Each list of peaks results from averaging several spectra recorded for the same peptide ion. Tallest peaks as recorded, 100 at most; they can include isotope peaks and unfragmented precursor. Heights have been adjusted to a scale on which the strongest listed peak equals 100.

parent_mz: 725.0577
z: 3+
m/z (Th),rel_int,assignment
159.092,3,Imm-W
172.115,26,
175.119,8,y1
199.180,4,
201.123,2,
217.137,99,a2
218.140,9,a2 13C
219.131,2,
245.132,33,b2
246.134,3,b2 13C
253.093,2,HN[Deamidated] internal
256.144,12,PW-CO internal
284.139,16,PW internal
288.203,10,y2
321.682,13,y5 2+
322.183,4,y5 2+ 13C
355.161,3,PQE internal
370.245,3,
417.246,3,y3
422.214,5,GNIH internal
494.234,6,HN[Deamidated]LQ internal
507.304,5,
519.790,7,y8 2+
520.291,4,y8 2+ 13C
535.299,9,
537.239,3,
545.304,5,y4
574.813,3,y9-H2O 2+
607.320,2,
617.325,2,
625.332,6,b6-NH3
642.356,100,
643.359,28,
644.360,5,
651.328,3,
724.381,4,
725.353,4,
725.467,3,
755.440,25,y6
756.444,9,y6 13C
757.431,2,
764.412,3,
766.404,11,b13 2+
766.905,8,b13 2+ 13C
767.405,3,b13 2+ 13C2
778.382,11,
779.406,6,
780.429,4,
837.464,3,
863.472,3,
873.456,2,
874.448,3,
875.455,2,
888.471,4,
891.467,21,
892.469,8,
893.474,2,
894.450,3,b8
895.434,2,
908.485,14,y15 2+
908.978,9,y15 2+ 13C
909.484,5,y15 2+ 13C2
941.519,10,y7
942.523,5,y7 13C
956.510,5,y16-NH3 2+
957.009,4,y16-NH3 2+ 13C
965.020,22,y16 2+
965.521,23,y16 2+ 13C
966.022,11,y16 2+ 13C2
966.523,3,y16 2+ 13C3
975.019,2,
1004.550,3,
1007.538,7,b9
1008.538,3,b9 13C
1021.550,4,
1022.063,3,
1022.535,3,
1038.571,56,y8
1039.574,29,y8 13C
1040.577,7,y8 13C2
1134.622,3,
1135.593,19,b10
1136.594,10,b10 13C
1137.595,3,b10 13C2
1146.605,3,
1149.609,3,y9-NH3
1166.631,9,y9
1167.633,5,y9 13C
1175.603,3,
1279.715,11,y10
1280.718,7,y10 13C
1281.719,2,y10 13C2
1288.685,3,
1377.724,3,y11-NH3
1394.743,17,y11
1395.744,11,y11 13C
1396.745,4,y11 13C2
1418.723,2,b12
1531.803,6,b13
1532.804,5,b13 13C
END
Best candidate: MIIGNIHN[Deamidated]LQPWLPQELR, 99%
Mods: deamidation on N8
Formula: C99H157N27O26S
Monoisotopic mass: 2172.1514 Da
Bonds covered: 13 of 17
Organism: Escherichia coli

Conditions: The sample was prepared from Escherichia coli. Frag. method: HCD.